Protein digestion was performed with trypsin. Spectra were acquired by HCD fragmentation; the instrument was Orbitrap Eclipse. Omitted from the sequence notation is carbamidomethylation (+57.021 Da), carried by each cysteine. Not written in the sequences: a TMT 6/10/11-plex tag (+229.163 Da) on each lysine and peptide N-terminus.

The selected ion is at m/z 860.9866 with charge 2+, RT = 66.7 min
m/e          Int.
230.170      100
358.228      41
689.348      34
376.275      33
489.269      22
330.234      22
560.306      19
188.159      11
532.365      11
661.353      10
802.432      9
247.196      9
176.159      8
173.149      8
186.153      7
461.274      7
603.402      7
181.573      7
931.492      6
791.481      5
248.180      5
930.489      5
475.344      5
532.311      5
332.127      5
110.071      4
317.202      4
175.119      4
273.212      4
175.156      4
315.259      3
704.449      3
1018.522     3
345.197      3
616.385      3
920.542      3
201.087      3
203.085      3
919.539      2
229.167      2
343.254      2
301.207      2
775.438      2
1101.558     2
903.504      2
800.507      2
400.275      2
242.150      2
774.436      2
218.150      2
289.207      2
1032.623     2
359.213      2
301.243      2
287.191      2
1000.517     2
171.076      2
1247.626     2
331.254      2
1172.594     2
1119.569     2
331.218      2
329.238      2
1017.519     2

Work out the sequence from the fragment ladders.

Taking the precursor at m/z 860.9866 with its charge of 2+, we get a neutral mass of 1719.959 Da.

Reading from the C-terminal end, the y series starts at water plus a proton (19.018):
y1 376.275: +357.257 = K(+229.16)
y2 475.344: +99.069 = V
y3 532.365: +57.021 = G
y4 603.402: +71.037 = A
y5 704.449: +101.047 = T
y6 791.481: +87.032 = S
y7 919.539: +128.058 = Q
y8 1032.623: +113.084 = L/I
MH+ - last y ion: 688.34 = an open gap

b-ion series, N-terminus onward, starting at 1.007 (a proton):
b1 358.228: +357.221 = Q with the terminal +229.16
b2 489.269: +131.041 = M
b3 560.306: +71.037 = A
b4 689.348: +129.042 = E
b5 802.432: +113.084 = L/I
b6 930.489: +128.057 = Q
b7 1017.519: +87.030 = S

Matched to QMAEIQSTAGVK, 1719.960 Da calc. Telling L from I takes more than these masses.

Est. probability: 0.99
Peaks accounted for: 230.17 -> whole tag, 358.23 -> b1, 689.35 -> b4, 376.28 -> y1, 489.27 -> b2, 330.23 -> a1, 560.31 -> b3, 532.37 -> y3, 661.35 -> a4, 802.43 -> b5, 461.27 -> a2, 603.40 -> y4, 791.48 -> y6, 930.49 -> b6, 475.34 -> y2, 532.31 -> a3, 332.13 -> int(MAE), 704.45 -> y5, 920.54 -> y7 isotope, 201.09 -> int(AE), 203.09 -> int(MA), 919.54 -> y7, 242.15 -> int(IQ), 774.44 -> a5, 1032.62 -> y8, 1017.52 -> b7